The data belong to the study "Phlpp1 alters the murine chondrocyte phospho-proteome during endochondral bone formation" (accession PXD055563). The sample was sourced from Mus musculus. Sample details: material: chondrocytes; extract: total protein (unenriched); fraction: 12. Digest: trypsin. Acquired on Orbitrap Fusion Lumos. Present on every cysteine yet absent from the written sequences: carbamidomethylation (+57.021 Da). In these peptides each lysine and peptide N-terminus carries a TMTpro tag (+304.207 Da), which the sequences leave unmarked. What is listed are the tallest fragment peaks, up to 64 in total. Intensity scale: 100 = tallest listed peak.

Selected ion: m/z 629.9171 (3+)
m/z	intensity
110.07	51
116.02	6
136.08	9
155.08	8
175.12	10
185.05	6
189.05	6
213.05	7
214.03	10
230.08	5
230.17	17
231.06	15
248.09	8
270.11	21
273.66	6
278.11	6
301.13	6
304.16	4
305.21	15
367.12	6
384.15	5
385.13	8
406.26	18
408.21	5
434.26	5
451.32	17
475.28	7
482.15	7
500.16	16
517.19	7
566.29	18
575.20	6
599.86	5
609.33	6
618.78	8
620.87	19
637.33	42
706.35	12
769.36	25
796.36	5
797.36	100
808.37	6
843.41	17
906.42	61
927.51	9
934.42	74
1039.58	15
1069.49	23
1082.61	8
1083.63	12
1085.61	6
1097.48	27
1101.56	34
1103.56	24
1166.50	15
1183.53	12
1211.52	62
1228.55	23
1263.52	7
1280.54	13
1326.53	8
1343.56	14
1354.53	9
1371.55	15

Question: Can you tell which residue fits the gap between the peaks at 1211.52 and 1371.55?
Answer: gap=160.03; residue=cysteine (C) with carbamidomethylation; residue mass=160.03

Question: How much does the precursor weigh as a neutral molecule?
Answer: In daltons, 1886.729, from (m/z − 1.00728) × 3.

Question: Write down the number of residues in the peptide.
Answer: The peptide is 13 residues long.

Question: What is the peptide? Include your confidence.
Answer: TCACHYNCPGDND
Chance of being right: 0.99

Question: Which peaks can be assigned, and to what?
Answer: 110.07 immonium H; 136.08 immonium Y; 155.08 internal PG; 230.08 y_2-H2O; 231.06 y_2-NH3; 248.09 y_2; 270.11 internal PGD; 278.11 internal YN; 301.13 internal HY; 305.21 whole tag; 384.15 internal PGDN; 406.26 b_1; 500.16 y_5-NH3; 517.19 y_5; 566.29 b_2; 575.20 internal CHYN; 609.33 a_3; 637.33 b_3; 769.36 a_4; 797.36 b_4; 906.42 a_5; 934.42 b_5; 1069.49 a_6; 1097.48 b_6; 1183.53 a_7; 1211.52 b_7; 1343.56 a_8; 1354.53 b_8-NH3; 1371.55 b_8